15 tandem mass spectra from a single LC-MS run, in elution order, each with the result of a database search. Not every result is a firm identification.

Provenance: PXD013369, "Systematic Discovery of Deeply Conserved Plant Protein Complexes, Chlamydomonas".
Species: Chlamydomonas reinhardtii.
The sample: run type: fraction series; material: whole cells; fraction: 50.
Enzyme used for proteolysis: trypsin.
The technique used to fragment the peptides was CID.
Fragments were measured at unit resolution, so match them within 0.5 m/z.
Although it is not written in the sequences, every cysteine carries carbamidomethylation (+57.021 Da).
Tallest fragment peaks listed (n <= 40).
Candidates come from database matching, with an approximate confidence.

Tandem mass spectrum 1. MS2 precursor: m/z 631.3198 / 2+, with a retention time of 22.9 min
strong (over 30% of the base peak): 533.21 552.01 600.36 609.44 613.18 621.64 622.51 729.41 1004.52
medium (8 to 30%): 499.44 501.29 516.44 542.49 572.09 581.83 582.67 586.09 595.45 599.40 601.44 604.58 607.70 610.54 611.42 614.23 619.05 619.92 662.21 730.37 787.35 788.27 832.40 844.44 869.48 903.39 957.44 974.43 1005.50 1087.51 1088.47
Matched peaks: 501.29 = y5 | 600.36 = y6 +V | 729.41 = y7 +E | 844.44 = y8 +D | 1004.52 = y9 +C | 533.21 = b4 | 662.21 = b5 +E | 832.40 = b7 +VA | 903.39 = b8 +A | 974.43 = b9 +A | 1087.51 = b10 +L | 957.44 = b9-NH3 | 622.51 = precursor-H2O^2 | 601.44 = y6 isotope | 730.37 = y7 isotope | 1005.50 = y9 isotope | 1088.47 = b10 isotope
Leading candidate: TRCDEVAAALR
Match confidence: 0.99
Share of listed intensity explained: 47%
Measured neutral mass: 1260.625 Da

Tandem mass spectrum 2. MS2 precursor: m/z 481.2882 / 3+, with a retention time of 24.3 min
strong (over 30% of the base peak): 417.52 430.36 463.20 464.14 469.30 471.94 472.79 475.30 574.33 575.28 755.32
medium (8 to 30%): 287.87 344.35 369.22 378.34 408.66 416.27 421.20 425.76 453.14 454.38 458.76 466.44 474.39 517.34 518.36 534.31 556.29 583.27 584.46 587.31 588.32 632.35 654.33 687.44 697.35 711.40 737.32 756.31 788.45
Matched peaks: 416.27 = y3 +LKR | 517.34 = y4 +T | 574.33 = y5 +G | 687.44 = y6 +L | 344.35 = y6^2 | 788.45 = y7 +T | 430.36 = y8^2 +A | 587.31 = y11^2 +PTD | 583.27 = b5 | 654.33 = b6 +A | 755.32 = b7 +T | 378.34 = b7^2 | 463.20 = b9^2 +LG | 556.29 = y5-H2O | 737.32 = b7-H2O | 369.22 = b7-H2O^2 | 425.76 = b8-H2O^2 | 475.30 = precursor-H2O^3 | 575.28 = y5 isotope | 756.31 = b7 isotope
Leading candidate: LRPTDATLGTLKR
Match confidence: 0.99
Share of listed intensity explained: 54%
Measured neutral mass: 1440.843 Da

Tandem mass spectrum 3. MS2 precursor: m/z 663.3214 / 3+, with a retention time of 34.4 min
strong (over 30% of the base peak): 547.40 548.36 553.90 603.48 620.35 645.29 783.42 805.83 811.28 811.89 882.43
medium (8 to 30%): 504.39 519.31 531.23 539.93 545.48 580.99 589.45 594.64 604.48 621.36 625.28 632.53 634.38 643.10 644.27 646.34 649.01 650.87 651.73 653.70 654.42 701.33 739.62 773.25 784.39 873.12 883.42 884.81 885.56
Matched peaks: 519.31 = y4 | 620.35 = y5 +T | 783.42 = y6 +Y | 882.43 = y7 +V | 548.36 = y9^2 +NV | 873.12 = y14^2 | 547.40 = b4 | 504.39 = b8^2 | 553.90 = b9^2 +V | 603.48 = b10^2 +V | 621.36 = y5 isotope | 784.39 = y6 isotope | 883.42 = y7 isotope
Leading candidate: DKFRECGNVVYTNVMR
Match confidence: 0.99
Share of listed intensity explained: 47%
Measured neutral mass: 1986.942 Da

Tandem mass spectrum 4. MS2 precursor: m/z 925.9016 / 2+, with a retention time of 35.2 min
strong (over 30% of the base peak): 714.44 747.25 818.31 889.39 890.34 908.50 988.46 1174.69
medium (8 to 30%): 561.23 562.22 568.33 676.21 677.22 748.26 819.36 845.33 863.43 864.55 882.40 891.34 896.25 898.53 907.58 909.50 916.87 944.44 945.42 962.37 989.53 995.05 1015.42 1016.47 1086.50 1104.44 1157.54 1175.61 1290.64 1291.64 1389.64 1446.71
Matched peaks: 561.23 = y7 | 676.21 = y8 +D | 747.25 = y9 +A | 818.31 = y10 +A | 889.39 = y11 +A | 988.46 = y12 +V | 1174.69 = y13 +W | 1389.64 = y16 +GGT | 1446.71 = y17 +G | 677.22 = b8 | 863.43 = b9 +W | 962.37 = b10 +V | 1104.44 = b12 +AA | 1290.64 = b14 +AD | 845.33 = b9-H2O | 944.44 = b10-H2O | 1015.42 = b11-H2O | 1086.50 = b12-H2O | 1157.54 = y13-NH3 or b13-H2O | 916.87 = precursor-H2O^2 | 562.22 = y7 isotope | 748.26 = y9 isotope | 819.36 = y10 isotope | 890.34 = y11 isotope | 945.42 = b10-H2O isotope | 989.53 = y12 isotope | 1016.47 = b11-H2O isotope | 1175.61 = y13 isotope | 1291.64 = b14 isotope
Leading candidate: MGESGGGTWVAAADGGGGEGK
Match confidence: 0.90
Share of listed intensity explained: 67%
Measured neutral mass: 1849.789 Da

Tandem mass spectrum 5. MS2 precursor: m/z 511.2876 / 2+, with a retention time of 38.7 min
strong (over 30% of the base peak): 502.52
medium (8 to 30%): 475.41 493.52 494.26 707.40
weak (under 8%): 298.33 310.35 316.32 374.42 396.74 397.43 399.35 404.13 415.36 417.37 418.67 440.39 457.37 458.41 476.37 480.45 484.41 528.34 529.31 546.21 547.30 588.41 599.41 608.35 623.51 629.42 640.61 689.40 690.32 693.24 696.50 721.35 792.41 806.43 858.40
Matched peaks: 374.42 = y4 | 475.41 = y5 +T | 588.41 = y6 +L | 689.40 = y7 +T | 457.37 = y5-H2O | 316.32 = b3-NH3 | 417.37 = b4-NH3 | 502.52 = precursor-H2O^2 | 476.37 = y5 isotope | 690.32 = y7 isotope
Leading candidate: QGFTLTGGIK
Match confidence: 0.99
Share of listed intensity explained: 57%
Measured neutral mass: 1020.561 Da

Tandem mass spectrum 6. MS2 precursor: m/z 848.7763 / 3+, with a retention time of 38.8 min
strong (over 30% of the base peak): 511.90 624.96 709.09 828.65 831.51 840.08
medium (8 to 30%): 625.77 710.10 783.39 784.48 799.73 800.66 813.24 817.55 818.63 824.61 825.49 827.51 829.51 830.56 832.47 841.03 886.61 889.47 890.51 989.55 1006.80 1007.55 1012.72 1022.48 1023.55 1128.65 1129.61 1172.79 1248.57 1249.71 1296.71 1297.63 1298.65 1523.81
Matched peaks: 1022.48 = y11 | 511.90 = y11^2 | 1248.57 = y13 +PE | 624.96 = y13^2 | 709.09 = y15^2 +PA | 828.65 = y18^2 +PAA | 1012.72 = y22^2 | 889.47 = b10 | 1128.65 = b13 +PAA | 1296.71 = b15 +PA | 1007.55 = b22^2 | 890.51 = b10 isotope | 1023.55 = y11 isotope | 1129.61 = b13 isotope | 1249.71 = y13 isotope | 1297.63 = b15 isotope
Leading candidate: AIPAPAPAAEPAAPAPEPPAEPAAQGGK
Match confidence: 0.60
Measured neutral mass: 2543.307 Da

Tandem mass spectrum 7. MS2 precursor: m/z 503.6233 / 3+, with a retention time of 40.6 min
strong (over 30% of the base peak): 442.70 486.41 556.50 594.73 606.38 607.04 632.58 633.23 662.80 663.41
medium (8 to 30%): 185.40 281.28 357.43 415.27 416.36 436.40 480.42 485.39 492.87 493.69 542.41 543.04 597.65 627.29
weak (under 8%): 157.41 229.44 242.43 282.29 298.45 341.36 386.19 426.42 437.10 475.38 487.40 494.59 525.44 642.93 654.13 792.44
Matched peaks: 436.40 = y8^2 | 492.87 = y9^2 +L | 542.41 = y10^2 +V | 606.38 = y11^2 +Q | 662.80 = y12^2 +L | 442.70 = y12^3 | 298.45 = b3 +ALL | 426.42 = b4 +Q | 525.44 = b5 +V | 792.44 = b8-H2O
Leading candidate: ALLQVLTAANTHTR
Match confidence: 0.90
Share of listed intensity explained: 28%
Measured neutral mass: 1507.848 Da

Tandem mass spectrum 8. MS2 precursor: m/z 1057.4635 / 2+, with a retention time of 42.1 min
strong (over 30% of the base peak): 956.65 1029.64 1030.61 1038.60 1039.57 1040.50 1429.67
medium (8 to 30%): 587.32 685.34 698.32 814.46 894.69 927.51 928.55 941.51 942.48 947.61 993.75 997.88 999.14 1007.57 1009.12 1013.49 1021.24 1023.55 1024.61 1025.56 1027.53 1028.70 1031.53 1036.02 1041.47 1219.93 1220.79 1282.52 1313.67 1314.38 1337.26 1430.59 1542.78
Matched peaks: 1282.52 = y11 | 1429.67 = y12 +F | 1542.78 = y13 +I | 956.65 = y17^2 | 685.34 = b7 | 947.61 = y17-H2O^2 | 814.46 = b8-H2O | 1430.59 = y12 isotope
Leading candidate: SDPNSAIFM(ox)EDTEAEVNTK
Match confidence: 0.90
Share of listed intensity explained: 24%
Measured neutral mass: 2112.912 Da

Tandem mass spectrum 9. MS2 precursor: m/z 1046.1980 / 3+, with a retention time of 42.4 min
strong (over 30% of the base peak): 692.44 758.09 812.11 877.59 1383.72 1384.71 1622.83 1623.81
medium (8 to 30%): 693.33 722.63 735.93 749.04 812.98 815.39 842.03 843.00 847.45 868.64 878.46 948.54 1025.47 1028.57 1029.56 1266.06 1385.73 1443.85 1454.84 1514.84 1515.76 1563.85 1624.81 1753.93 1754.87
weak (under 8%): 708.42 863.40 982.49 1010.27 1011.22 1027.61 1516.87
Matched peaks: 948.54 = y9 | 1383.72 = y14 | 692.44 = y14^2 | 1454.84 = y15 +A | 1622.83 = y17 +PA | 812.11 = y17^2 | 847.45 = y18^2 +A | 1028.57 = y21^2 +QYA | 982.49 = b11 | 1443.85 = b15 | 722.63 = b15^2 | 1514.84 = b16 +A | 758.09 = b16^2 | 842.03 = b18^2 +PA | 1753.93 = b19 +A | 877.59 = b19^2 | 1010.27 = b22^2 +PPA | 1266.06 = b28^2 | 749.04 = b16-H2O^2 | 868.64 = b19-H2O^2 | 1384.71 = y14 isotope | 1515.76 = b16 isotope | 1623.81 = y17 isotope | 1754.87 = b19 isotope
Leading candidate: APHATPPPAAAVQYAAPAAPPAAVANGVSDEEK
Match confidence: 0.90
Share of listed intensity explained: 80%
Measured neutral mass: 3135.572 Da

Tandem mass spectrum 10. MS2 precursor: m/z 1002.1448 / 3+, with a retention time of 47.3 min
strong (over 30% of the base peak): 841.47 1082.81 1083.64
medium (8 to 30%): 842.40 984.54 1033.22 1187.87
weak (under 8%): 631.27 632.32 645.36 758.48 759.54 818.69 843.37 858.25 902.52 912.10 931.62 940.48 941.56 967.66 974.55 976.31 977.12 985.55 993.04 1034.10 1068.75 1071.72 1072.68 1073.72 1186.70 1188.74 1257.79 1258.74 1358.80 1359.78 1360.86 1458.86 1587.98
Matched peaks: 631.27 = y5 | 841.47 = y7 +PL | 940.48 = y8 +V | 993.04 = y18^2 | 912.10 = b18^2 | 1033.22 = b20^2 +EL | 1082.81 = b21^2 +V | 1187.87 = b23^2 +PL | 842.40 = y7 isotope | 941.56 = y8 isotope
Leading candidate: TGHVKPAEAEAAMEVDGEELVPLPDDER
Match confidence: 0.90
Share of listed intensity explained: 61%
Measured neutral mass: 3003.413 Da

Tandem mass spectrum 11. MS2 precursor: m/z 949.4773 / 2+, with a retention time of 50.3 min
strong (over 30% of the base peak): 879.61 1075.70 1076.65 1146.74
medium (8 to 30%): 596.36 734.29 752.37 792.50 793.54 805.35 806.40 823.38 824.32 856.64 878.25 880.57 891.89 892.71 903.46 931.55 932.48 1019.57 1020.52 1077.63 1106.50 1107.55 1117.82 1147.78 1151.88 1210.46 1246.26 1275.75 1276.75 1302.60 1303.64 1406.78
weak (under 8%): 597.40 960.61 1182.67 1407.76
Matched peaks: 596.36 = y6 | 792.50 = y8 +PV | 879.61 = y9 +S | 1075.70 = y11 +PV | 1146.74 = y12 +A | 1275.75 = y13 +E | 1406.78 = y14 +M | 752.37 = b7 | 823.38 = b8 +A | 1019.57 = b10 +PV | 1106.50 = b11 +S | 1302.60 = b13 +PV | 960.61 = y10-H2O | 734.29 = b7-H2O | 805.35 = b8-H2O | 856.64 = y17^2 or b17^2 | 597.40 = y6 isotope | 793.54 = y8 isotope | 806.40 = b8-H2O isotope | 824.32 = b8 isotope | 880.57 = y9 isotope | 1020.52 = b10 isotope | 1076.65 = y11 isotope | 1107.55 = b11 isotope | 1147.78 = y12 isotope | 1276.75 = y13 isotope | 1303.64 = b13 isotope | 1407.76 = y14 isotope
Leading candidate: EGASFMEAPVSPVGPVRAP
Match confidence: 0.99
Share of listed intensity explained: 77%
Measured neutral mass: 1896.940 Da

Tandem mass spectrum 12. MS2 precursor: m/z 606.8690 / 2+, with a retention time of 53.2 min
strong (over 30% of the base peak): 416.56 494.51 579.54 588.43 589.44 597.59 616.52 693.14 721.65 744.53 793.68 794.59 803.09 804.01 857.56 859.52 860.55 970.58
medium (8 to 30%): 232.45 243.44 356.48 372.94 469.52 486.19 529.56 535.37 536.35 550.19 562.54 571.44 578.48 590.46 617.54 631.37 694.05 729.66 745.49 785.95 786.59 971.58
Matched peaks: 416.56 = y3 +LQR | 529.56 = y4 +I | 616.52 = y5 +S | 744.53 = y6 +Q | 372.94 = y6^2 | 857.56 = y7 +L | 970.58 = y8 +I | 486.19 = y8^2 | 243.44 = b2 +LE | 356.48 = b3 +I | 469.52 = b4 +L | 597.59 = b5 +Q | 579.54 = b5-H2O | 617.54 = y5 isotope | 745.49 = y6 isotope | 971.58 = y8 isotope
Leading candidate: LEILQSILQR
Match confidence: 0.99
Share of listed intensity explained: 38%
Measured neutral mass: 1211.723 Da

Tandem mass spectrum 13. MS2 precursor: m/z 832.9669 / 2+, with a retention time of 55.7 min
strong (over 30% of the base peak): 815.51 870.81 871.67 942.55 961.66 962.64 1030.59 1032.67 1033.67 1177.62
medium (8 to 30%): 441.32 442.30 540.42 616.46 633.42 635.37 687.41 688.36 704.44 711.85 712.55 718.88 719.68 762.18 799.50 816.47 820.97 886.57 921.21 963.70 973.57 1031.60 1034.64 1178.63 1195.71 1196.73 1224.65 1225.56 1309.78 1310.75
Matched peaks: 616.46 = y6 | 961.66 = y9 +PFT | 1032.67 = y10 +A | 1195.71 = y11 +Y | 1309.78 = y12 +N | 633.42 = b5 | 704.44 = b6 +A | 687.41 = b6-NH3 | 688.36 = b6-NH3 isotope | 962.64 = y9 isotope | 1033.67 = y10 isotope | 1196.73 = y11 isotope | 1310.75 = y12 isotope
Leading candidate: LELNYAPFTLAVSVK
Match confidence: 0.90
Share of listed intensity explained: 43%
Measured neutral mass: 1663.919 Da

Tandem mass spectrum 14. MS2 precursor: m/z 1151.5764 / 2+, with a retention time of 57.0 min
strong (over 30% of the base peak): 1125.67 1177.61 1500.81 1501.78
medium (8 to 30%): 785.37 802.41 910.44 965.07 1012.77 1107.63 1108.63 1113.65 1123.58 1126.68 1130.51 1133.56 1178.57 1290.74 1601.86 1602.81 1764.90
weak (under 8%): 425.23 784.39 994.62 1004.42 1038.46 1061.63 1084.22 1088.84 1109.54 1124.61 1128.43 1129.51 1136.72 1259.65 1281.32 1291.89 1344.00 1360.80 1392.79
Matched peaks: 910.44 = y8 | 1177.61 = y11 +PAV | 1290.74 = y12 +L | 1500.81 = y14 +PL | 1601.86 = y15 +T | 1764.90 = y16 +Y | 425.23 = b3 +NYF | 802.41 = b6 +LYT | 1125.67 = b9 +PLL | 1392.79 = b12 +PAV | 784.39 = b6-H2O | 785.37 = b6-NH3 | 994.62 = b8-H2O | 1107.63 = b9-H2O | 1108.63 = b9-NH3 | 1109.54 = b9-NH3 isotope | 1126.68 = b9 isotope | 1178.57 = y11 isotope | 1291.89 = y12 isotope | 1501.78 = y14 isotope | 1602.81 = y15 isotope
Leading candidate: NYFLYTPLLPAVATGTM(ox)EER
Match confidence: 0.90
Share of listed intensity explained: 76%
Measured neutral mass: 2301.138 Da

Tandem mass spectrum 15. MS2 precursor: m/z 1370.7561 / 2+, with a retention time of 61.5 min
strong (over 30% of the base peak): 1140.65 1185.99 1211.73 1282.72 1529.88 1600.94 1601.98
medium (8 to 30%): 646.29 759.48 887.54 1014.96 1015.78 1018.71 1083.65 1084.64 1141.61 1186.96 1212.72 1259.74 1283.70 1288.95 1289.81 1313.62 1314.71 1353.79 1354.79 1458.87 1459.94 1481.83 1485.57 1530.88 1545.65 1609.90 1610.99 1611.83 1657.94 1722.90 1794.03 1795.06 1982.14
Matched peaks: 646.29 = y6 | 759.48 = y7 +L | 887.54 = y8 +Q | 1083.65 = y10 +PV | 1140.65 = y11 +G | 1211.73 = y12 +A | 1282.72 = y13 +A | 1353.79 = y14 +A | 1481.83 = y15 +Q | 1609.90 = y16 +Q | 1722.90 = y17 +L | 1794.03 = y18 +A | 1313.62 = y27^2 | 1018.71 = b11 | 1259.74 = b13 +LQ | 1458.87 = b15 +QA | 1529.88 = b16 +A | 1600.94 = b17 +A | 1657.94 = b18 +G | 1982.14 = b21 +PVQ | 1084.64 = y10 isotope | 1141.61 = y11 isotope | 1212.72 = y12 isotope | 1283.70 = y13 isotope | 1354.79 = y14 isotope | 1459.94 = b15 isotope | 1530.88 = b16 isotope | 1601.98 = b17 isotope | 1795.06 = y18 isotope
Leading candidate: DPLPGAIALVALQQAAAGPVQLPEGSTR
Match confidence: 0.90
Share of listed intensity explained: 76%
Measured neutral mass: 2739.498 Da